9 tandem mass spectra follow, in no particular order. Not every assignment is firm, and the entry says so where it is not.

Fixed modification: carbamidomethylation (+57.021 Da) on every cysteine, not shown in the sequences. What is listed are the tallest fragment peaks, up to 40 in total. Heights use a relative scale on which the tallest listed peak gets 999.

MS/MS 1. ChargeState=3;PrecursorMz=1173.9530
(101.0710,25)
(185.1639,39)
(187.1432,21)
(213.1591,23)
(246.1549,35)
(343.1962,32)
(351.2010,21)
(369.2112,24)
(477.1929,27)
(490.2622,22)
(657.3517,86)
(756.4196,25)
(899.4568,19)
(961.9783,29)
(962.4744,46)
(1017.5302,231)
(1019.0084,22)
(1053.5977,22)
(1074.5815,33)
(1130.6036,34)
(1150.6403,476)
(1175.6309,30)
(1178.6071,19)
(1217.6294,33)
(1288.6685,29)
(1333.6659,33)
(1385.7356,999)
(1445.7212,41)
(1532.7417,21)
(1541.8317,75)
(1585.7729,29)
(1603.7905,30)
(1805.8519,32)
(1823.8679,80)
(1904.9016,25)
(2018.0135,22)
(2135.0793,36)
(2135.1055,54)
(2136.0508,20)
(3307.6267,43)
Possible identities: {"VLPTYDASKVTASGPGLSAYGVPASLPVEFAIDAR": "90%"}
Matched intensity: 59%
Annotation:
a2	185.1639
b2	213.1591
y2	246.1549
internal PASL	369.2112
internal PTYD	477.1929
b19-H2O 2+	899.4568
y9	1017.5302
b10	1074.5815
y10	1130.6036
b11	1175.6309
y11	1217.6294
y12	1288.6685
y13	1385.7356
y15	1541.8317
b21-H2O	2018.0135
b22	2135.1055
y33	3307.6267

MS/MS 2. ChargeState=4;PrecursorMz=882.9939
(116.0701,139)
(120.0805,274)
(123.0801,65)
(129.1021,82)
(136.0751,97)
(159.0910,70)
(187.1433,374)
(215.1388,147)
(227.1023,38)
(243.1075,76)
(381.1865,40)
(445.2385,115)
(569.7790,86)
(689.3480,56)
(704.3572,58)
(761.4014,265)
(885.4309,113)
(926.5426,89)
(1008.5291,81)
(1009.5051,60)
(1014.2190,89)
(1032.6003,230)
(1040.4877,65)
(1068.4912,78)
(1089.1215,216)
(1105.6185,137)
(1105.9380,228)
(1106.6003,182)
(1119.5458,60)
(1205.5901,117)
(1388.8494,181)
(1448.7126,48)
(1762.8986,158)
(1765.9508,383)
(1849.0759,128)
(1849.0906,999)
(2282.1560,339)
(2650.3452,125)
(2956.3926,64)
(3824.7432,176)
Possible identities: {"TIPYSDKLFGMVLGSAPYTVPLPKKPVQSGPLK": "60%"}
Annotation:
immonium F	120.0805
y1-H2O	129.1021
immonium Y	136.0751
a2	187.1433
b2	215.1388
internal PYSDKL	704.3572
y20 2+	1032.6003
y21 2+	1089.1215
y31 3+	1105.6185
y13	1388.8494
y17	1849.0906

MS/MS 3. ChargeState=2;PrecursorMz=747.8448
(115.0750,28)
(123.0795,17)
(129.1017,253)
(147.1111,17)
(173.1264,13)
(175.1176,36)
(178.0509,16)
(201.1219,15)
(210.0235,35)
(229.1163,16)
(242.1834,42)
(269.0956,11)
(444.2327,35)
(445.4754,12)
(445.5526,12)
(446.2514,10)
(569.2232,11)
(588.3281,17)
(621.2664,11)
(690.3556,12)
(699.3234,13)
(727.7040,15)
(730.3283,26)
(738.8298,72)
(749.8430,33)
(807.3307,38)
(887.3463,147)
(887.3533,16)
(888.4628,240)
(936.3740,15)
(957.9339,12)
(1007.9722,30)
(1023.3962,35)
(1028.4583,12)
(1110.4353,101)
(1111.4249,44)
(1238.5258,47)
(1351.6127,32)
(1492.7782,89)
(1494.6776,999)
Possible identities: {"(+42.01)-TLKSSEGEGGNSMR": "90%"}
Matched intensity: 15%
Annotation:
y1	175.1176
y6	621.2664
p-H2O 2+	738.8298
y8	807.3307
y9	936.3740
y10	1023.3962
y11	1110.4353
y12	1238.5258
y13	1351.6127

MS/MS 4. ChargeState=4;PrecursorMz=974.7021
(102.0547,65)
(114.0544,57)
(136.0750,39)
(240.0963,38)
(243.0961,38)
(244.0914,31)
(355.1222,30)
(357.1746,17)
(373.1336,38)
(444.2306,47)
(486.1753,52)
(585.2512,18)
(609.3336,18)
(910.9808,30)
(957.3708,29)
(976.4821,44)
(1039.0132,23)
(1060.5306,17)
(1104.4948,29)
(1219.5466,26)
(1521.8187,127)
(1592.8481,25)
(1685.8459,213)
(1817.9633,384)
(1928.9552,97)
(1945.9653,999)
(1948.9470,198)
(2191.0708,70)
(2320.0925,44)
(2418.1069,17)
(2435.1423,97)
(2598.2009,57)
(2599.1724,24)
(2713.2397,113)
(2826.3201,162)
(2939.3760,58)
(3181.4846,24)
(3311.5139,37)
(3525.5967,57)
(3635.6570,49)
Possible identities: {"(+42.01)-AEQDVENELLDYDEDEEPQAPQESTPAPPKKDVK": "90%"}
Matched intensity: 49%
Annotation:
immonium E	102.0547
b1	114.0544
immonium Y	136.0750
b2	243.0961
internal QD	244.0914
internal EQD-H2O	355.1222
internal NEL	357.1746
internal EQD	373.1336
b4	486.1753
b5	585.2512
b8	957.3708
y29 3+	1104.4948
y14	1521.8187
y15	1592.8481
y17	1817.9633
y20	2191.0708
y21	2320.0925
y22-NH3	2418.1069
y22	2435.1423
y23	2598.2009
y24	2713.2397
y25	2826.3201
y26	2939.3760
y29	3311.5139
y31	3525.5967
y32-H2O	3635.6570

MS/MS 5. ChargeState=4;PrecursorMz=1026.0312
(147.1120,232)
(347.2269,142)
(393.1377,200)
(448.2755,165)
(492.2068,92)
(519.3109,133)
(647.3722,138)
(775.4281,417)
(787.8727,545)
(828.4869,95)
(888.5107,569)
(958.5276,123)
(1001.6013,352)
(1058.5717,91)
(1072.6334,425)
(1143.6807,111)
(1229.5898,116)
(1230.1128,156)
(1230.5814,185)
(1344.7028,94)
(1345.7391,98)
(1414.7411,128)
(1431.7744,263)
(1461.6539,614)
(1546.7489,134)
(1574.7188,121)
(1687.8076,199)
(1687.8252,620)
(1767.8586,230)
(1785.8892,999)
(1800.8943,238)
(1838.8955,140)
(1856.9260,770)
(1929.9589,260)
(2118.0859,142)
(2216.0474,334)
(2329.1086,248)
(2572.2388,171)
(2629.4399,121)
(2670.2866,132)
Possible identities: {"TGVACSVSQAQKDELILEGNDIELVSNSAALIQQATTVK": "99%"}
Matched intensity: 62%
Annotation:
y1	147.1120
y3	347.2269
y4	448.2755
y5	519.3109
y6	647.3722
y7	775.4281
b15 2+	787.8727
y8	888.5107
y9	1001.6013
y10	1072.6334
y11	1143.6807
b23 2+	1229.5898
y14-NH3	1414.7411
y14	1431.7744
b14	1461.6539
a15	1546.7489
b15	1574.7188
b16	1687.8252
b17	1800.8943
b18	1929.9589
b21	2216.0474
b22	2329.1086
b25	2670.2866

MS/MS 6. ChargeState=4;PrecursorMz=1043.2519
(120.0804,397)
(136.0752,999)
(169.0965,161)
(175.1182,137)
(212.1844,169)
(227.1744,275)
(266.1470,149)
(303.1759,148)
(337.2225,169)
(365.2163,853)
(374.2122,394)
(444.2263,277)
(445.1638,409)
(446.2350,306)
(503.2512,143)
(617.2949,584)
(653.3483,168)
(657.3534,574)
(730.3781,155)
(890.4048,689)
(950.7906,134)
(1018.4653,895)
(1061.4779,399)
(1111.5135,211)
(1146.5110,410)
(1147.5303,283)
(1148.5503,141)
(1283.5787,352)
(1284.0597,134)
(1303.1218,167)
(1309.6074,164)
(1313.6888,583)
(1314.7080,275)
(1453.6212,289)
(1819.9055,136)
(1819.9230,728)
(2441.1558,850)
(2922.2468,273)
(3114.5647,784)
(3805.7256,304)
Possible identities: {"APPVPGAVSGGSGEVDELFDVKNAFYIGSYQQCINEAQR": "90%"}
Matched intensity: 54%
Annotation:
immonium F	120.0804
immonium Y	136.0752
b2	169.0965
y1	175.1182
b3	266.1470
y2	303.1759
a4	337.2225
b4	365.2163
y3	374.2122
y4	503.2512
y5	617.2949
y6	730.3781
y7	890.4048
y8	1018.4653
y9	1146.5110
y10	1309.6074
y12	1453.6212
b25	2441.1558
y35	3805.7256

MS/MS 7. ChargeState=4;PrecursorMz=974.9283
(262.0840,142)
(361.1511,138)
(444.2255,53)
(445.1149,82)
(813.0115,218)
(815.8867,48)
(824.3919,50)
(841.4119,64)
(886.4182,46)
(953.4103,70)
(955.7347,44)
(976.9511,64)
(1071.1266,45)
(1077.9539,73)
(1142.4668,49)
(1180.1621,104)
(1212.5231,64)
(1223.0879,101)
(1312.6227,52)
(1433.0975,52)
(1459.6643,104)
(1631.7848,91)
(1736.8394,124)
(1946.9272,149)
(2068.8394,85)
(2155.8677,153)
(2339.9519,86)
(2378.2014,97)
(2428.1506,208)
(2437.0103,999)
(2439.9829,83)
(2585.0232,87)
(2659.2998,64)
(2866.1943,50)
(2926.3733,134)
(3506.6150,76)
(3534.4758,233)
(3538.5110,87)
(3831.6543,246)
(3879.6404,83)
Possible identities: not identified

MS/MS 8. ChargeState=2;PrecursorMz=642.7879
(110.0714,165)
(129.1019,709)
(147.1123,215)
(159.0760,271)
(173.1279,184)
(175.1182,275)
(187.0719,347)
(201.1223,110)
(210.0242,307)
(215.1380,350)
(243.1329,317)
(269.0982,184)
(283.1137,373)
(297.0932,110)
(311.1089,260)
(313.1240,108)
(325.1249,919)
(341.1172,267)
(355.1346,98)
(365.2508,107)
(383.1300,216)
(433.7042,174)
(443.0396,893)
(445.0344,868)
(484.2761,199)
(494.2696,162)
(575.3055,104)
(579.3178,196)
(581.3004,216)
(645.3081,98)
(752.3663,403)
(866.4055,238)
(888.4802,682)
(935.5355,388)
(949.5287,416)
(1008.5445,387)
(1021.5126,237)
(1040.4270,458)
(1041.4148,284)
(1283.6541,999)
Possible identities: unidentified

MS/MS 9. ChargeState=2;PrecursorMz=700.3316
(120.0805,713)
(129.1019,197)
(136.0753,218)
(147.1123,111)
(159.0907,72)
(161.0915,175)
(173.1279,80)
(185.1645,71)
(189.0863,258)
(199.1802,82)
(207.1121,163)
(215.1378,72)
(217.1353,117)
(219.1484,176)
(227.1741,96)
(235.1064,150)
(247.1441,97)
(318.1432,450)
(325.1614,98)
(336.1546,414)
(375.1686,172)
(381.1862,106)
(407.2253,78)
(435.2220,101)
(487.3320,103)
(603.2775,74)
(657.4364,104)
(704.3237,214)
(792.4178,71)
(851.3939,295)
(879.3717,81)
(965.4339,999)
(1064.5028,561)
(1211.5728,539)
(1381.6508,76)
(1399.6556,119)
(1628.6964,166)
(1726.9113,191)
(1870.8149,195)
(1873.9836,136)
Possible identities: not identified

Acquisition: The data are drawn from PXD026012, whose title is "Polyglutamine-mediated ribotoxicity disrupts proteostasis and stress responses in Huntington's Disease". The study's record names Homo sapiens and Mus musculus. The protease here was trypsin. The software merged each recognised isotope cluster into one peak at charge 1.